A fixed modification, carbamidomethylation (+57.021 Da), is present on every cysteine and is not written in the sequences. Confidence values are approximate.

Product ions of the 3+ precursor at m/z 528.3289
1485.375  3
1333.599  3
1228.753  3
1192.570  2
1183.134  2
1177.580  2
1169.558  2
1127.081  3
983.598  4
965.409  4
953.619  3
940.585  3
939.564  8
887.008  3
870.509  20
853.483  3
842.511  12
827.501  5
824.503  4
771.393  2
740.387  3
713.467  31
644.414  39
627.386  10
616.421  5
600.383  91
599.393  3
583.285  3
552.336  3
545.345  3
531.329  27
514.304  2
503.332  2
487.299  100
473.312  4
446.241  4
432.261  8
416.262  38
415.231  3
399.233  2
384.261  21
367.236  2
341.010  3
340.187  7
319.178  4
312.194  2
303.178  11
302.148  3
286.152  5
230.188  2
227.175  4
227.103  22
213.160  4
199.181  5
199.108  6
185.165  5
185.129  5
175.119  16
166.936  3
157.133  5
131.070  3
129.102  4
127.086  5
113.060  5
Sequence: [Carbamyl]-LVKFLPEILALQR [very high]
Modified residues: carbamylation on the N-terminus
Molecular formula: C75H127N19O18
Mass error: +2.7 ppm
Share of listed intensity explained: 82%
Bond coverage: 10 of 12
Taxon: Homo sapiens
Neutral mass: 1581.965 Da
Peak assignments:
1485.375  3 <?>
1333.599  3 <?>
1228.753  3 <?>
1192.570  2 <?>
1183.134  2 <?>
1177.580  2 <?>
1169.558  2 <?>
1127.081  3 <?>
983.598  4 <b8>
965.409  4 <?>
953.619  3 <?>
940.585  3 <?>
939.564  8 <y8>
887.008  3 <?>
870.509  20 <b7>
853.483  3 <b7-NH3>
842.511  12 <y7>
827.501  5 <?>
824.503  4 <y7-H2O>
771.393  2 <?>
740.387  3 <?>
713.467  31 <y6>
644.414  39 <b5>
627.386  10 <b5-NH3>
616.421  5 <a5>
600.383  91 <y5>
599.393  3 <?>
583.285  3 <?>
552.336  3 <?>
545.345  3 <?>
531.329  27 <b4>
514.304  2 <b4-NH3>
503.332  2 <a4>
487.299  100 <y4>
473.312  4 <?>
446.241  4 <?>
432.261  8 <?>
416.262  38 <y3>
415.231  3 <?>
399.233  2 <y3-NH3>
384.261  21 <b3>
367.236  2 <b3-NH3>
341.010  3 <?>
340.187  7 <internal LPE>
319.178  4 <?>
312.194  2 <?>
303.178  11 <y2>
302.148  3 <?>
286.152  5 <y2-NH3>
230.188  2 <?>
227.175  4 <internal IL>
227.103  22 <internal PE>
213.160  4 <?>
199.181  5 <internal IL-CO>
199.108  6 <internal PE-CO>
185.165  5 <?>
185.129  5 <internal LA>
175.119  16 <y1>
166.936  3 <?>
157.133  5 <internal LA-CO>
131.070  3 <?>
129.102  4 <a1>
127.086  5 <?>
113.060  5 <?>

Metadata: Origin (species): Homo sapiens. Sample conditions: clinical group: histologically normal; time: adult; material: CD4+ T cells; extract: SDS-PAGE gel protein fractionation; method: gel fractionation, LTQ Orbitrap Velos; fraction: 41. Enzyme used for proteolysis: trypsin. The method of fragmentation was HCD.